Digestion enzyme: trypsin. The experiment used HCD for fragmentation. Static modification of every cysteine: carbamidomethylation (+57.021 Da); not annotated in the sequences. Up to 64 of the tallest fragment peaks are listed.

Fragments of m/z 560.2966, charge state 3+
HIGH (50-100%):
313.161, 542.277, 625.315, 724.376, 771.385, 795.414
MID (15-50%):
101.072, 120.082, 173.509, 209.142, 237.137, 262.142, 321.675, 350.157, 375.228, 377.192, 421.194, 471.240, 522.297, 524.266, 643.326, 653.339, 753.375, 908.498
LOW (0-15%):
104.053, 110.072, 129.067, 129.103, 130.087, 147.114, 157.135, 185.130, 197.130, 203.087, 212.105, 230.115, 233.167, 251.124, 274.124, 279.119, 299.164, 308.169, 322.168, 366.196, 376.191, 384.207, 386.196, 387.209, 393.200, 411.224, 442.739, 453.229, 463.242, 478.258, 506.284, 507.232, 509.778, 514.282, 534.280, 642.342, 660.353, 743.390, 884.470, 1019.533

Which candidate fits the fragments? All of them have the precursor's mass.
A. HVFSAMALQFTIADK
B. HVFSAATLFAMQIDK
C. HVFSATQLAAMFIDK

Answer: C

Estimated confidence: 99%
Labelled peaks: 101.072 [imm Q], 104.053 [imm M], 110.072 [imm H], 120.082 [imm F], 129.103 [y1-H2O+], 130.087 [y1-NH3+], 147.114 [y1+], 157.135 [int. LA-CO], 185.130 [int. LA], 203.087 [int. AM], 209.142 [a2+], 212.105 [int. TQ-H2O], 230.115 [int. TQ], 237.137 [b2+], 251.124 [int. MF-CO], 262.142 [y2+], 274.124 [int. AAM], 279.119 [int. MF], 313.161 [b6-H2O++], 322.168 [b6++], 350.157 [int. AMF], 366.196 [b3-H2O+], 375.228 [y3+], 376.191 [int. FID], 377.192 [b7-H2O++], 384.207 [b3+], 386.196 [b7++], 387.209 [int. LAAM], 421.194 [int. AAMF], 442.739 [b8++], 453.229 [b4-H2O+], 463.242 [int. AMFI], 471.240 [b4+], 478.258 [b9++], 507.232 [int. MFID], 509.778 [y9-H2O++], 514.282 [a5+], 522.297 [y4+], 524.266 [b5-H2O+], 542.277 [b5+], 625.315 [b6-H2O+], 643.326 [b6+], 653.339 [y5+], 724.376 [y6+], 743.390 [a7+], 753.375 [b7-H2O+], 771.385 [b7+], 795.414 [y7+], 884.470 [b8+], 908.498 [y8+], 1019.533 [y9-NH3+]